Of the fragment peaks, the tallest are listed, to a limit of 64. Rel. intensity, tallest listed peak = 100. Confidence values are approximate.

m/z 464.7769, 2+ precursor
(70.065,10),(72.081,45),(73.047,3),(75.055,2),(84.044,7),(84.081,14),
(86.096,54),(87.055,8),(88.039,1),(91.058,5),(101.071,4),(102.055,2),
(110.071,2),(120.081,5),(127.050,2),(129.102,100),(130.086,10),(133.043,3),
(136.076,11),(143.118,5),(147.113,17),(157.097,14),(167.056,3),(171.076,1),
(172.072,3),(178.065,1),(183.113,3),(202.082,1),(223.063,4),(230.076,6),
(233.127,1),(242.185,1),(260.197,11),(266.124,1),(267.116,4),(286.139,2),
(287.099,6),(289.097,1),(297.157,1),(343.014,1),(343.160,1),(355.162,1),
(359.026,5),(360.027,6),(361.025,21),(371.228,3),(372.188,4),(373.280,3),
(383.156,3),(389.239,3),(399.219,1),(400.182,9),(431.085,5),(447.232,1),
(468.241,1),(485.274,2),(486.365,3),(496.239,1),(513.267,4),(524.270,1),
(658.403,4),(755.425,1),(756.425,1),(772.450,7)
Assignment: GVNGDLIIK 0.99
Modified residues: none
Calculated mass: 927.5389 Da
Precursor error: +0.3 ppm
Cleavages seen: 5 of 8
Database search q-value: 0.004
Protein: S-ribosylhomocysteine lyase (luxS, Q0PRV1)
Location: 31-39
Species: Helicobacter pylori
Stretches of unproven order: G1-V2, N3-D5
Fragment annotation: 147.11: y1; 260.20: y2; 373.28: y3; 486.37: y4; 772.45: y7; 157.10: b2; 130.09: y1-NH3; 242.19: y2-H2O; 755.43: y7-NH3; 129.10: a2; 172.07: internal NG; 286.14: internal GDL; 287.10: internal NGD; 400.18: internal NGDL; 72.08: imm. V; 84.08: imm. K-NH3; 86.10: imm. L/I; 87.06: imm. N; 88.04: imm. D

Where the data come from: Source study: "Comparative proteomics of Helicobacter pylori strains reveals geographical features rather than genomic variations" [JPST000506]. Recorded for this sample: organism: Helicobacter pylori. Digestion protease: trypsin.